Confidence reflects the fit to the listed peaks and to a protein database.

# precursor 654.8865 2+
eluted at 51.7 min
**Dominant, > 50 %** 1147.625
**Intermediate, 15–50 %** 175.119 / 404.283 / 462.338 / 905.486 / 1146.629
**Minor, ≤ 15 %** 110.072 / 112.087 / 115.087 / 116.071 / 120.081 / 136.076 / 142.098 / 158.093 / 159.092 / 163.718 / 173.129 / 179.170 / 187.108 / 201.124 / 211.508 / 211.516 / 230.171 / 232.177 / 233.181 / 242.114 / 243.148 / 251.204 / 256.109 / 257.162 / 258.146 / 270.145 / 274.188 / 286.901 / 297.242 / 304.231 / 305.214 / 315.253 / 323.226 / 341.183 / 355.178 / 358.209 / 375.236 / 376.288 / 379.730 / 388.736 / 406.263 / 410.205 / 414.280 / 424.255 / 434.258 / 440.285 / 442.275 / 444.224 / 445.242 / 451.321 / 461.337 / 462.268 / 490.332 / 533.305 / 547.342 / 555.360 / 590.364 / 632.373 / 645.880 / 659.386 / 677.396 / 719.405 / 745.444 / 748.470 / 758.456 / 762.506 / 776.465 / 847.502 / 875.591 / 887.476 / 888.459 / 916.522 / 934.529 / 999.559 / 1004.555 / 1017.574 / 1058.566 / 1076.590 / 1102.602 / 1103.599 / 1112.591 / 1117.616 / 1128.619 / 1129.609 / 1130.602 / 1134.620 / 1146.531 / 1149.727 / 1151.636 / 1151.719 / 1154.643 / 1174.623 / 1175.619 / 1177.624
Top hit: (tmtpro)-VWSVASTVR
Conf.: 99%
Elemental formula: C53[13C]7H98N14[15N]2O16
Calculated monoisotopic mass: 1307.7522 Da
Share of listed intensity explained: 34%
Cleavages seen: 8 of 8
Source protein: Cell adhesion molecule 4 (Cadm4, Q8R464)
Order not fixed by the main ion series: none
Ion assignments:
175.119,y1
905.486,y8
404.283,b1
677.396,b3
305.214,cleaved tag
376.288,a1
776.465,b4
847.502,b5
719.405,y7
158.093,y1-NH3
659.386,b3-H2O
590.364,b2
274.188,y2
533.305,y5
257.162,y2-NH3
1017.574,b7-H2O
632.373,y6
159.092,Imm-W
462.268,y4
916.522,b6-H2O
112.087,Imm-R-NH3
934.529,b6
358.209,y3-NH3
645.880,parent-H2O^2
758.456,b4-H2O
375.236,y3
887.476,y8-H2O
445.242,y4-NH3
888.459,y8-NH3
444.224,int WSVA
258.146,int SVA
748.470,a4

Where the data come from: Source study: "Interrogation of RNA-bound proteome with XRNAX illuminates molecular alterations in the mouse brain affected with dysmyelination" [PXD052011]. Species: Mus musculus. Sample conditions: material: whole brain. The protease here was trypsin. The peptide ions were fragmented by HCD; the mass spectrometer was Q Exactive HF-X.